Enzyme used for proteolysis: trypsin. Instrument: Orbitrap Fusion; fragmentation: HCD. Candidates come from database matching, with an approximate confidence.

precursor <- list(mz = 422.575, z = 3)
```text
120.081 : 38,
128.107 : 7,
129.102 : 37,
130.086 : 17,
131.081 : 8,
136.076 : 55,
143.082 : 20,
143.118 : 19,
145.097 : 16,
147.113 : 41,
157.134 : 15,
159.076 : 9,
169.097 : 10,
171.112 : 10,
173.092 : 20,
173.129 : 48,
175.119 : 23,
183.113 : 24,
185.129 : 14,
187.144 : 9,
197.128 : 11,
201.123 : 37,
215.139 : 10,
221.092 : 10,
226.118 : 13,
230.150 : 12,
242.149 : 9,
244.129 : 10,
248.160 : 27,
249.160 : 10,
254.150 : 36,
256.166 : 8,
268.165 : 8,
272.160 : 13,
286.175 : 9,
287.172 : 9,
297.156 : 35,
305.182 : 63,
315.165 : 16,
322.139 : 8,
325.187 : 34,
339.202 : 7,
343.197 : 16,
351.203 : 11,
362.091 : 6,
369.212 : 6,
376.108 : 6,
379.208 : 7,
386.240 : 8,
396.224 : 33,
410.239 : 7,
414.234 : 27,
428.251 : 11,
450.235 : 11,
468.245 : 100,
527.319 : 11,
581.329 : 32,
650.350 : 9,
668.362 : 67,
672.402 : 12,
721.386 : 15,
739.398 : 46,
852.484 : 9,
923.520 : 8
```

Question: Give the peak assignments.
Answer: 147.113 [y1 +K], 248.160 [y2 +T], 305.182 [y3 +G], 468.245 [y4 +Y], 581.329 [y5 +L], 668.362 [y6 +S], 739.398 [y7 +A], 852.484 [y8 +L], 923.520 [y9 +A], 143.082 [b2 +AA], 242.149 [b3 +V], 343.197 [b4 +T], 414.234 [b5 +A], 527.319 [b6 +L], 129.102 [y1-H2O], 130.086 [y1-NH3], 230.150 [y2-H2O], 287.172 [y3-H2O], 450.235 [y4-H2O], 650.350 [y6-H2O], 721.386 [y7-H2O], 325.187 [b4-H2O], 396.224 [b5-H2O], 386.240 [a5], 131.081 [int AS-CO], 143.118 [int AV-CO], 145.097 [int TA-CO], 157.134 [int AL-CO], 159.076 [int AS], 171.112 [int AV], 173.092 [int TA], 173.129 [int VT-CO], 183.113 [int VT-H2O], 185.129 [int AL], 201.123 [int VT], 221.092 [int YG], 254.150 [int AVT-H2O], 256.166 [int ALA], 268.165 [int TAL-H2O], 272.160 [int AVT], 286.175 [int TAL], 322.139 [int YGT], 136.076 [imm Y]

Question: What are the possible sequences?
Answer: AAVTALASLYGTK
How sure: very high
Competing matches: none